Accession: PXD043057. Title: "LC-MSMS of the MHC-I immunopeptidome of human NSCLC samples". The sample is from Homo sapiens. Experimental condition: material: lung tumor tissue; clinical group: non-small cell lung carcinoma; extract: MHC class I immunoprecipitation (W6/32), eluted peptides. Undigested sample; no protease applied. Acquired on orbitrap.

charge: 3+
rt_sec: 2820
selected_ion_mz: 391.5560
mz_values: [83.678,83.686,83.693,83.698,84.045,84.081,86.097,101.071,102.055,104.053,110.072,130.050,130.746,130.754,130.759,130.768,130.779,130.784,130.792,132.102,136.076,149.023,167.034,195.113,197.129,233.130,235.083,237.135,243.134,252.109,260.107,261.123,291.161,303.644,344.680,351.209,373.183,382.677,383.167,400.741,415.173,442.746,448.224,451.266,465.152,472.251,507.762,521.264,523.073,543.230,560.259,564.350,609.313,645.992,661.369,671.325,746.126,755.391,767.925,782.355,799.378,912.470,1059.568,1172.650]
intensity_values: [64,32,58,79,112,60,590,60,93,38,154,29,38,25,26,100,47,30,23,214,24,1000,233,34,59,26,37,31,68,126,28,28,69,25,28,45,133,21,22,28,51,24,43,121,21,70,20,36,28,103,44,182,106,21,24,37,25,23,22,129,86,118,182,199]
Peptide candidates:
1) TRDVHIYRL (99%)
Monoisotopic mass: 1171.6462 Da; Matched intensity: 33%; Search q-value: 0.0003; Taxon: Homo sapiens; Precursor neutral mass: 1171.646 Da
Peak annotations:
86.097 immonium L/I
132.102 y_1
1172.650 precursor
564.350 y_4
110.072 immonium H
373.183 b_3
451.266 y_3
609.313 b_5
472.251 b_4
351.209 y_5(2+)
400.741 y_6(2+)
136.076 immonium Y
Likely also present: NHYQKQLEI (3+), giving b_2 252.109, b_3 415.173, b_4 543.230, b_5 671.325, b_7 912.470